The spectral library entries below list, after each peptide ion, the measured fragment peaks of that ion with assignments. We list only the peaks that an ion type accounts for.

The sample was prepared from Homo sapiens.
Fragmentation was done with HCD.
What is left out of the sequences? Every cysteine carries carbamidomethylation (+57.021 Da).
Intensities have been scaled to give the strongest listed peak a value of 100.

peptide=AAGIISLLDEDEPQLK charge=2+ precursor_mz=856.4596
(1399.729 57) (y12+),(1286.645 97) (y11+),(1086.529 72) (y9+),(973.444 62) (y8+),(858.406 22) (y7+)
(729.368 20) (y6+),(614.347 29) (y5+),(608.374 10) (b7-H2O+),(495.292 34) (b6-H2O+),(485.307 100) (y4+)
(426.268 8) (b5+),(398.275 23) (a5+),(339.202 19) (int(PQL)),(313.186 81) (b4+),(285.191 94) (a4+)
(242.148 12) (int(QL)),(226.118 20) (int(PQ)),(200.102 44) (b3+),(147.112 37) (y1+),(130.086 10) (y1-NH3+)
(129.102 21) (y1-H2O+),(101.071 9) (Q immonium)
Certainty: confident